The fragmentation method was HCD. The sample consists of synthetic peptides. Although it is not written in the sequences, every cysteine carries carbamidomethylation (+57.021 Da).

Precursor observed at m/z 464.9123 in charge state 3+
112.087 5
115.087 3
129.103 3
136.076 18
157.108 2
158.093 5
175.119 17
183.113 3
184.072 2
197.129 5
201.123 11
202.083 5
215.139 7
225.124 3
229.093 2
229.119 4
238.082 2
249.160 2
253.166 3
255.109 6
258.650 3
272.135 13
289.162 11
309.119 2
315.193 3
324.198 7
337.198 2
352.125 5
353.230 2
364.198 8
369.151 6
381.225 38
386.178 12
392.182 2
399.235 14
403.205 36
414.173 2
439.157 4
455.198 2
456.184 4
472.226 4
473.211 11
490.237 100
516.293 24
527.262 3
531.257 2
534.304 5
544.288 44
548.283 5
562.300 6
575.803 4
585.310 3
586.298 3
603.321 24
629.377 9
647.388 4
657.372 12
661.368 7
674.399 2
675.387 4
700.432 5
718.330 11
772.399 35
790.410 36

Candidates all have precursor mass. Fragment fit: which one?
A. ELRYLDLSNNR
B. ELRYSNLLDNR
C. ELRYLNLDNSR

ELRYLDLSNNR, candidate A. Matched b and y ions stand at 10 for A, 5 for B and 5 for C.

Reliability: almost certain, 99%
Peak annotations:
- 112.087: immonium R-NH3
- 136.076: immonium Y
- 157.108: y1-H2O
- 158.093: y1-NH3
- 175.119: y1
- 183.113: internal LS-H2O
- 184.072: internal SN-H2O
- 201.123: internal LS
- 202.083: internal SN
- 215.139: a2
- 225.124: b2-H2O
- 229.093: internal NN
- 229.119: internal LD
- 272.135: y2-NH3
- 289.162: y2
- 381.225: b3-H2O
- 386.178: y3-NH3
- 392.182: internal YLD
- 399.235: b3
- 403.205: y3
- 472.226: y4-H2O
- 473.211: y4-NH3
- 490.237: y4
- 534.304: a4
- 544.288: b4-H2O
- 548.283: internal RYLD
- 562.300: b4
- 575.803: y9^2
- 585.310: y5-H2O
- 586.298: y5-NH3
- 603.321: y5
- 647.388: a5
- 657.372: b5-H2O
- 675.387: b5
- 772.399: b6-H2O
- 790.410: b6